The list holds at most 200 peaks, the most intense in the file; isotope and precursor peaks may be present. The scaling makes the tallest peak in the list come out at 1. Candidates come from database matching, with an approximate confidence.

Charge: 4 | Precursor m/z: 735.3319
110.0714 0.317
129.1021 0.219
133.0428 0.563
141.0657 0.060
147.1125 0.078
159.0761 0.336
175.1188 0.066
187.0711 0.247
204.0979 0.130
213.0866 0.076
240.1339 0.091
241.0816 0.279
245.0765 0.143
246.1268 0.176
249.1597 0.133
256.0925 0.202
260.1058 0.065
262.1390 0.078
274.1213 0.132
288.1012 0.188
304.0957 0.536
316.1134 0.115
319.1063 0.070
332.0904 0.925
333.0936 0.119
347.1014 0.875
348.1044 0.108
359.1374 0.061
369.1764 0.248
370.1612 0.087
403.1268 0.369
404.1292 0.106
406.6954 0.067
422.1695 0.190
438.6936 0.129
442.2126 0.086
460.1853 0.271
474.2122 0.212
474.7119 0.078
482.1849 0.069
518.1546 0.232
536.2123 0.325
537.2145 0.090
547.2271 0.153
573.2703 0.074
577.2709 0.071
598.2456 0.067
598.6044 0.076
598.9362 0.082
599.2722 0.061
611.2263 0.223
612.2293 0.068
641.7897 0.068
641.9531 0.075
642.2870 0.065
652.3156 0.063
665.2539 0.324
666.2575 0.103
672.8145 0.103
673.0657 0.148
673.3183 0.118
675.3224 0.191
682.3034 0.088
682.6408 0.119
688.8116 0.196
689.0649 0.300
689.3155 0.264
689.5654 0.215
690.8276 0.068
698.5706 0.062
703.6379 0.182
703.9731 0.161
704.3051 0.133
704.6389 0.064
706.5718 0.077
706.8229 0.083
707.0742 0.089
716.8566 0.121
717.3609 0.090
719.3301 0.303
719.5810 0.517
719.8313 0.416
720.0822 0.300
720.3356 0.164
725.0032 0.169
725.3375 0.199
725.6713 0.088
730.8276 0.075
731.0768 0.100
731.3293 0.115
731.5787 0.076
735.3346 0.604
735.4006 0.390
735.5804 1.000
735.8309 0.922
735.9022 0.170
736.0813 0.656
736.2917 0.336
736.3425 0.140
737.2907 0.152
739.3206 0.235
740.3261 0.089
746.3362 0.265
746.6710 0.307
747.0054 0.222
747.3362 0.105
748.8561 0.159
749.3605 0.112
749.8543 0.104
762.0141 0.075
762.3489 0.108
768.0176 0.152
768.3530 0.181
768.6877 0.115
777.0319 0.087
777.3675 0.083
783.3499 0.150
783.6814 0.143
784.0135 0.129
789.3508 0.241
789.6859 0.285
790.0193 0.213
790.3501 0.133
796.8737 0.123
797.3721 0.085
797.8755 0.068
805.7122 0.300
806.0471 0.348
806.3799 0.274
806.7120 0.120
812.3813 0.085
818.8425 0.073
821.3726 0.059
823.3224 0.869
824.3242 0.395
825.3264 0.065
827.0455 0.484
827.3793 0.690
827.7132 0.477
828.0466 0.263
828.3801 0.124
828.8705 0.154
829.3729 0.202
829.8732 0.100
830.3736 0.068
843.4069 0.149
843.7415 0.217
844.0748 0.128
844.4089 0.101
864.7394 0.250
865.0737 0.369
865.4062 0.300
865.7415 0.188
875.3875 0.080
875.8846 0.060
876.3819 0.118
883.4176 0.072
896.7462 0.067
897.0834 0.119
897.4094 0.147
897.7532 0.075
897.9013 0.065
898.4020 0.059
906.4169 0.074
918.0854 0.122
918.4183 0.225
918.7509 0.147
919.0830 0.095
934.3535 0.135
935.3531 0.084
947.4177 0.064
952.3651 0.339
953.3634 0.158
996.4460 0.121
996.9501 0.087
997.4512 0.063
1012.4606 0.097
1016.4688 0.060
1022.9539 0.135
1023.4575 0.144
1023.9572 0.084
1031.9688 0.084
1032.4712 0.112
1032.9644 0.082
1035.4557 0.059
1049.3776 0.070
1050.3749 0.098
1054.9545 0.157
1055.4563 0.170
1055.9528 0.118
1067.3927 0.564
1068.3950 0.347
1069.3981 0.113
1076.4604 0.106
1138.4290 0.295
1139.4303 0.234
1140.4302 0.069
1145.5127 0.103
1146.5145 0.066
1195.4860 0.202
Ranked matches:
1. DAC[+57.0215]IIEKGEEHC[+57.0215]GHLIEAHKEC[+57.0215]M[+15.9949]R (0.99)
PTMs: carbamidomethylation on C3, carbamidomethylation on C12, carbamidomethylation on C22 and oxidation on M23
Molecular formula: C119H192N38O41S4
Monoisotopic mass: 2937.2990 Da
Precursor mass error: -0.2 ppm
Bond coverage: 20 of 23
Protein: Cytochrome c oxidase copper chaperone (COX17, Q14061)
Taxon: Homo sapiens
Observed mass: 2937.298 Da
Explained peaks: immonium H (110.0714); immonium C(cam) (133.0428); a2 (159.0761); y1 (175.1188); b2 (187.0711); internal GEE (316.1134); a3 (319.1063); b3 (347.1014); b3+i (348.1044); y5²⁺ (370.1612); y6-CH4SO²⁺ (406.6954); y6²⁺ (438.6936); y7-CH4SO²⁺ (442.2126); b4 (460.1853); y7²⁺ (474.2122); y7²⁺+i (474.7119); y3 (482.1849); y4-CH4SO (547.2271); b5 (573.2703); y14³⁺ (598.6044); y14³⁺+i (598.9362); y14³⁺+2i (599.2722); y4 (611.2263); y4+i (612.2293); b11²⁺ (641.7897); b11²⁺+i (642.2870); y5-CH4SO (675.3224); y22⁴⁺ (688.8116); y22⁴⁺+i (689.0649); y22⁴⁺+2i (689.3155); y22⁴⁺+3i (689.5654); y17³⁺ (703.6379); y17³⁺+i (703.9731); y17³⁺+2i (704.3051); y17³⁺+3i (704.6389); y23⁴⁺ (706.5718); y23⁴⁺+i (706.8229); y23⁴⁺+2i (707.0742); y12-CH4SO²⁺ (716.8566); y12-CH4SO²⁺+i (717.3609); p-CH4SO⁴⁺ (719.3301); p-CH4SO⁴⁺+i (719.5810); p-CH4SO⁴⁺+2i (719.8313); p-CH4SO⁴⁺+3i (720.0822); p-H2O⁴⁺ (730.8276); p-NH3⁴⁺ (731.0768); p-NH3⁴⁺+i (731.3293); p-NH3⁴⁺+2i (731.5787); p⁴⁺ (735.3346); p⁴⁺+i (735.5804); p⁴⁺+2i (735.8309); p⁴⁺+3i (736.0813); y5 (739.3206); y5+i (740.3261); y18³⁺ (746.3362); y18³⁺+i (746.6710); y18³⁺+2i (747.0054); y18³⁺+3i (747.3362); y12²⁺ (748.8561); y12²⁺+i (749.3605); y19³⁺ (789.3508); y19³⁺+i (789.6859); y19³⁺+2i (790.0193); y19³⁺+3i (790.3501); y13-CH4SO²⁺ (796.8737); y13-CH4SO²⁺+i (797.3721); y13-CH4SO²⁺+2i (797.8755); y6-CH4SO (812.3813); b14²⁺ (818.8425); y20³⁺ (827.0455); y20³⁺+i (827.3793); y20³⁺+2i (827.7132); y20³⁺+3i (828.0466); y13²⁺ (828.8705); y13²⁺+i (829.3729); y13²⁺+2i (829.8732); y13²⁺+3i (830.3736); y21³⁺ (864.7394); y21³⁺+i (865.0737); y21³⁺+2i (865.4062); y21³⁺+3i (865.7415); b15²⁺ (875.3875); b15²⁺+i (875.8846); y6 (876.3819); y7-CH4SO (883.4176); y22³⁺ (918.0854); y22³⁺+i (918.4183); y22³⁺+2i (918.7509); y22³⁺+3i (919.0830); y7 (947.4177); b17²⁺ (996.4460); b17²⁺+i (996.9501); b17²⁺+2i (997.4512); y8-CH4SO (1012.4606); b9 (1016.4688); b18-H2O²⁺ (1022.9539); b18-H2O²⁺+i (1023.4575); b18-H2O²⁺+2i (1023.9572); b18²⁺ (1031.9688); b18²⁺+i (1032.4712); b18²⁺+2i (1032.9644); y17²⁺ (1054.9545); y17²⁺+i (1055.4563); y17²⁺+2i (1055.9528); y8 (1076.4604); b10 (1145.5127); b10+i (1146.5145)

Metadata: The sample analysed here came from Homo sapiens. Sample conditions: material: right atrium biopsy; clinical group: mitral valve regurgitation; fraction: 4. The proteins were cleaved with trypsin. Tandem mass spectra were obtained on Q Exactive by means of HCD fragmentation.